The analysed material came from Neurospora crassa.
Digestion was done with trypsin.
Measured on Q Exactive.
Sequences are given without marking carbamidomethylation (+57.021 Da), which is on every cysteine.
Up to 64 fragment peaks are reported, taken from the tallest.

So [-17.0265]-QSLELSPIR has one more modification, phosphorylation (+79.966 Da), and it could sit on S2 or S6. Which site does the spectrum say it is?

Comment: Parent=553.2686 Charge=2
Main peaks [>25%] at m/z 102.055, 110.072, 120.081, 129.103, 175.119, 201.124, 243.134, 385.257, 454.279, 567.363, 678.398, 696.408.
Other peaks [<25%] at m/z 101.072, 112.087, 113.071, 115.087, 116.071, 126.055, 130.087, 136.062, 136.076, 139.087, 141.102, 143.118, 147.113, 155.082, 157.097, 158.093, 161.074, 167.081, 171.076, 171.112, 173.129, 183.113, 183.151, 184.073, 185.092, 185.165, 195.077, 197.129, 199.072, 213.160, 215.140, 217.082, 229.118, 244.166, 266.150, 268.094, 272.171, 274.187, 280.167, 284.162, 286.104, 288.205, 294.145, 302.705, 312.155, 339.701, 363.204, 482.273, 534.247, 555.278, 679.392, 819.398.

With the modification at S6, the peptide reads [-17.0265]-QSLELS[+79.9663]PIR. When tested against b2 at 199.072 and b3 at 312.155, the placement at S6 holds and the placement at S2 does not.

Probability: 0.99
Fragment matches:
y5-98: 567.363
y1: 175.119
y4-98: 454.279
y3: 385.257
E immonium: 102.055
y6-98: 696.408
b3-18: 294.145
b3: 312.155
y1-17: 158.093
b2: 199.072
y2: 288.205
a2: 171.076
R-17 immonium: 112.087
a3: 284.162
y4-18: 534.247
Q immonium: 101.072